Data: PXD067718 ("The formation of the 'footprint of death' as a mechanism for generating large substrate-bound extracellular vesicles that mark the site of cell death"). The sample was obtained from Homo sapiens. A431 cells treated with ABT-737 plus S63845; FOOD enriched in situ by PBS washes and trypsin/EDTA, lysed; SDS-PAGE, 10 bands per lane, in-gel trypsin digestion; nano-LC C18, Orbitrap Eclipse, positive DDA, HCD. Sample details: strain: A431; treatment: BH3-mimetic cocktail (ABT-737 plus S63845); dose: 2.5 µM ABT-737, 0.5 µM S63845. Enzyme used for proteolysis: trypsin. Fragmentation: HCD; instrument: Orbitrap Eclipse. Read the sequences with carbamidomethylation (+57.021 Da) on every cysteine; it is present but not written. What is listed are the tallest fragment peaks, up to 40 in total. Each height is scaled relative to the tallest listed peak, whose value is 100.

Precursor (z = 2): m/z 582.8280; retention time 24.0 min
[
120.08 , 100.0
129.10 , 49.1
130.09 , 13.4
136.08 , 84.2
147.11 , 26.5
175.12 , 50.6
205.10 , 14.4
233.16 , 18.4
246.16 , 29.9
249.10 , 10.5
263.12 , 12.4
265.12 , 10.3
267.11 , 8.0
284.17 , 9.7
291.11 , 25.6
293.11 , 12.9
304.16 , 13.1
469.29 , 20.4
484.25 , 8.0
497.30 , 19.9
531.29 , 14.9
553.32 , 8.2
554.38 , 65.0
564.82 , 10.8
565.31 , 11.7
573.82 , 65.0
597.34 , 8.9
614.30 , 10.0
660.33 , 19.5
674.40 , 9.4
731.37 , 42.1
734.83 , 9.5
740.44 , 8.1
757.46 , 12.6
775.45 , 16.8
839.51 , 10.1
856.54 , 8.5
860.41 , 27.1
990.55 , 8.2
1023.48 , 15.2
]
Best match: (+42.01)-EHVIEALRR (moderate, 70%)
Neutral mass: 1163.641 Da
Ions assigned:
| m/z | ion |
|---|---|
| 175.12 | y1+ |
| 757.46 | y6+ |
| 856.54 | y7+ |
| 497.30 | y8++ |
| 990.55 | b8+ |
| 740.44 | y6-NH3+ |
| 839.51 | y7-NH3+ |
| 291.11 | b2-H2O+ |
| 573.82 | prec-H2O++ |